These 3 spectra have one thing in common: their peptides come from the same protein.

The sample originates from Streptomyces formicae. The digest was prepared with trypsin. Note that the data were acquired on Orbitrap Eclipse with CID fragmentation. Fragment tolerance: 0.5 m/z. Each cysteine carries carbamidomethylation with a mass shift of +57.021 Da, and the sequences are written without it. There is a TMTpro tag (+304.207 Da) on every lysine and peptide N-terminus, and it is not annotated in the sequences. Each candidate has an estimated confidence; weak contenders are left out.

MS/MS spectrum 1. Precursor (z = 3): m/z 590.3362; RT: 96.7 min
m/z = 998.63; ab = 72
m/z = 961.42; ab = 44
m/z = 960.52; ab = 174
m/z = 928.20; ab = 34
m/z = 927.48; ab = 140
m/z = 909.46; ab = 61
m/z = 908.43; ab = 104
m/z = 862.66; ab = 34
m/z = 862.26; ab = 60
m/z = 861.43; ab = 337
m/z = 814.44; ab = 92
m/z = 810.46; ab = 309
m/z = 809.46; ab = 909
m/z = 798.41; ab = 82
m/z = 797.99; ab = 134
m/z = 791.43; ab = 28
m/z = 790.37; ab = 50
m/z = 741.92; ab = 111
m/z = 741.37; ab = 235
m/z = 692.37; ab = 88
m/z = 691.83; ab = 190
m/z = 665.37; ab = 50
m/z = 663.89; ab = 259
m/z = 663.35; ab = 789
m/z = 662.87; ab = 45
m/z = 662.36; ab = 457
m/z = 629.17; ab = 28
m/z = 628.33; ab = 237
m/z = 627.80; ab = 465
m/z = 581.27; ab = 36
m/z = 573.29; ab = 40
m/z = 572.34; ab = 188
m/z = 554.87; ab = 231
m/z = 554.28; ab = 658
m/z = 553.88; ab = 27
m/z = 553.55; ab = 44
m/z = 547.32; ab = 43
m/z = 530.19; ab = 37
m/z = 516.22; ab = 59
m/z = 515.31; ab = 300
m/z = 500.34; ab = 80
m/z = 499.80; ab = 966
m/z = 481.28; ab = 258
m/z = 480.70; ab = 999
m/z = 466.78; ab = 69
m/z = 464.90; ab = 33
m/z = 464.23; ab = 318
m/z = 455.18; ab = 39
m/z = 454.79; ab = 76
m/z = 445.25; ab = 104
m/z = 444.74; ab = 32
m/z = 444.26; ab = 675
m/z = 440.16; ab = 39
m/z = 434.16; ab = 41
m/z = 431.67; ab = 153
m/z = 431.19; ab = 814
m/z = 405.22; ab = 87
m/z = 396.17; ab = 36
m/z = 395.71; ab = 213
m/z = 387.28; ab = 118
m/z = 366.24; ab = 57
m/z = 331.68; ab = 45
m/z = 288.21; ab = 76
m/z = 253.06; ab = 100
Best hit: EIDQAVFFAGVLR (0.99)
Ion assignments:
288.21: y2
387.28: y3
395.71: b4²⁺
405.22: y7²⁺
434.16: b1
444.26: y4
454.79: y8²⁺
480.70: b6²⁺
515.31: y5
516.22: y5 13C
547.32: b2
554.28: y10²⁺ or b7²⁺
627.80: b8²⁺
662.36: y6 or b3
663.35: b9²⁺
691.83: b10²⁺
741.37: b11²⁺
790.37: b4
791.43: b4 13C
797.99: b12²⁺
809.46: y7
810.46: y7 13C
861.43: b5
862.26: b5 13C
908.43: y8
909.46: y8 13C
960.52: b6
961.42: b6 13C

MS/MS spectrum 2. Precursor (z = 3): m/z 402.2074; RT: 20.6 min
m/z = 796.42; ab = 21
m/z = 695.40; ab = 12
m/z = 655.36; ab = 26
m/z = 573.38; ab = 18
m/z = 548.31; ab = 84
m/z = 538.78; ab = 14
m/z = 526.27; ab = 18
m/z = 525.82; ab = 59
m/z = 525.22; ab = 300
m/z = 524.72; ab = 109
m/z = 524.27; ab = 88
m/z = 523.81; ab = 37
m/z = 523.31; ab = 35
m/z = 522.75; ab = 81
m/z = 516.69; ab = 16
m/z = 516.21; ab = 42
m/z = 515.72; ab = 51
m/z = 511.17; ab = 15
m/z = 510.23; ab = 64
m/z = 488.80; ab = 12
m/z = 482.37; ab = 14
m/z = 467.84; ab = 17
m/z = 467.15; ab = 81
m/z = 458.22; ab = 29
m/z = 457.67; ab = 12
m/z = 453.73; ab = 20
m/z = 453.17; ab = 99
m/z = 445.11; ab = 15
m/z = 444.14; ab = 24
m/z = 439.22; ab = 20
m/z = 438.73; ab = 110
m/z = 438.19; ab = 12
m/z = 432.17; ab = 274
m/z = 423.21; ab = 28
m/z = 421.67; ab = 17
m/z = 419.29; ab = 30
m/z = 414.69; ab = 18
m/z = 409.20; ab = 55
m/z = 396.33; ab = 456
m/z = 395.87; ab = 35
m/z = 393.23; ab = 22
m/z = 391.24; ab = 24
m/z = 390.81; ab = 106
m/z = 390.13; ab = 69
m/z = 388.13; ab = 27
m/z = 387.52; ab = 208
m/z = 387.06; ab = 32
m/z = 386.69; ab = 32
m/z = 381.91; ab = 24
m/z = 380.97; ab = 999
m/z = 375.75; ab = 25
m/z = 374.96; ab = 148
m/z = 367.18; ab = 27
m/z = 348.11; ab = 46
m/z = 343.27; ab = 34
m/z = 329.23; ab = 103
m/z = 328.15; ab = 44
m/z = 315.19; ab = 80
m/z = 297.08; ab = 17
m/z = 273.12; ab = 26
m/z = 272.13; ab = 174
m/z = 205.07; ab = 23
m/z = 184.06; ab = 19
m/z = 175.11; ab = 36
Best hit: GGEM(ox)THPR (0.99)
Ion assignments:
175.11: y1
272.13: y2
329.23: y5²⁺
348.11: b4²⁺
396.33: precursor-H2O³⁺
409.20: y3
419.29: b2
467.15: b6²⁺
510.23: y4
511.17: y4 13C
515.72: b7²⁺
548.31: b3
796.42: b5

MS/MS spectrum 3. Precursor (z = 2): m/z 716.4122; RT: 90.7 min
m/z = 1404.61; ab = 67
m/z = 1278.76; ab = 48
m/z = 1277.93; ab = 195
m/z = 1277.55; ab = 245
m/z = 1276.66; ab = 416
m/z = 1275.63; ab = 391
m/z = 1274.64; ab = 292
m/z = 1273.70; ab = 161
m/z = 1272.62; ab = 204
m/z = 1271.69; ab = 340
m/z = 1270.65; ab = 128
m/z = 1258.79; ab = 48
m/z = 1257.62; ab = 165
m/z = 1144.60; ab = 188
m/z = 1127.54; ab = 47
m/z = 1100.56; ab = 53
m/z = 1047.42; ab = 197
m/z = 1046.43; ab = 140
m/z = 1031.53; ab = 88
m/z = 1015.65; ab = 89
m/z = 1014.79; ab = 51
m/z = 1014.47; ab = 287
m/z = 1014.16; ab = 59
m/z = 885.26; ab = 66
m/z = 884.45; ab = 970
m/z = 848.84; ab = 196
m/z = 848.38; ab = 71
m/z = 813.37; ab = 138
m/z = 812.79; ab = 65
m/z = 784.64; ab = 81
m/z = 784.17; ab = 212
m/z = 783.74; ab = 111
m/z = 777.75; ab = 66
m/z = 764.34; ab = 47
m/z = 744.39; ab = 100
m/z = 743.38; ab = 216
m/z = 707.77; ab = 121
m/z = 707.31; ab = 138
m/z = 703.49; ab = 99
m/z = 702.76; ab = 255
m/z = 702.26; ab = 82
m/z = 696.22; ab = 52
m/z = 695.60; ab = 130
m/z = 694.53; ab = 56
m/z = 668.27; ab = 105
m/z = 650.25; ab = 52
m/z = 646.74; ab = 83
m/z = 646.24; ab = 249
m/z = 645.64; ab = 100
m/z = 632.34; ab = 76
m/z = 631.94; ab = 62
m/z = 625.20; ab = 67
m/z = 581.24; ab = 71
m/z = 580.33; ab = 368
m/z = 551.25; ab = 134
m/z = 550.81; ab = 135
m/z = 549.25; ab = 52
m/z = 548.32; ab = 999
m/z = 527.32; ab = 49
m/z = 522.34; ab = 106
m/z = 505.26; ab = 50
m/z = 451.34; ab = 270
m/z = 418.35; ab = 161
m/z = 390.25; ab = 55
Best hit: ISYTDFLLR (0.99)
Ion assignments:
390.25: a1
418.35: b1
505.26: b2
548.32: y4
549.25: y4 13C
650.25: b3-H2O
668.27: b3
707.31: precursor-H2O²⁺
764.34: y6
884.45: b5
885.26: b5 13C
1014.47: y8
1031.53: b6
1127.54: b7-NH3
1144.60: b7
1257.62: b8
1258.79: b8 13C

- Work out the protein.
  Enoyl-CoA hydratase (KY5_6275, A0A291QIL3).

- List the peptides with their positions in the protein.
  EIDQAVFFAGVLR (112-124), GGEMTHPR (211-218), ISYTDFLLR (239-247).

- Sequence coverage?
  7% of the protein: 30 of 452 residues.